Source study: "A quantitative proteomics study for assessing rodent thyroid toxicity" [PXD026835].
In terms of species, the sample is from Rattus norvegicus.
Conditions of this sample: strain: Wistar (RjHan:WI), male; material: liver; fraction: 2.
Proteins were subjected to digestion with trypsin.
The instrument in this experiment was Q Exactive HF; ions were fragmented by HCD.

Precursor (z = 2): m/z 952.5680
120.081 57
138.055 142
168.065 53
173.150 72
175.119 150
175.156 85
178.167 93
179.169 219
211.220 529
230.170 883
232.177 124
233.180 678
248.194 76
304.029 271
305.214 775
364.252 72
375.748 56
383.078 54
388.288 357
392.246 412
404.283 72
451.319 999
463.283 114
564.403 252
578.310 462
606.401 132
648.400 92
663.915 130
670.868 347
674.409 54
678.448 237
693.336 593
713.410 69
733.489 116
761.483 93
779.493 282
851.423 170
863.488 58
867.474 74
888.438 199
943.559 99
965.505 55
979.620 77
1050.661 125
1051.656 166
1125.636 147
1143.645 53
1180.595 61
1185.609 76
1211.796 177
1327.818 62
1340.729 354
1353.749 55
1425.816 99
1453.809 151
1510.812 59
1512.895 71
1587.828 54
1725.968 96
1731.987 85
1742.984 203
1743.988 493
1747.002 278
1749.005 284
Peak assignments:
y1+: 451.319
y2+: 564.403
y3+: 678.448
y4+: 779.493
y5+: 1211.796
y5++: 606.401
y6++: 663.915
y8+: 1512.895
b1+: 392.246
b2+: 463.283
b3+: 578.310
b4+: 693.336
b5+: 1125.636
b7+: 1340.729
b7++: 670.868
b8+: 1453.809
y4-H2O+: 761.483
a1+: 364.252
a8+: 1425.816
precursor-H2O++: 943.559
int K[+304.2071]TN: 648.400
intact tag: 305.214
Likeliest peptide: [+304.2071]-SADDK[+304.2071]TNIK[+304.2071]
Certainty: 0.99
Chemical formula: C64[13C]21H145N15[15N]6O26
Error: +1.0 ppm
Bond coverage: 8 of 8
Measured neutral mass: 1903.121 Da
Cleavage: one end was not made by the enzyme
Residues the ladder does not order: none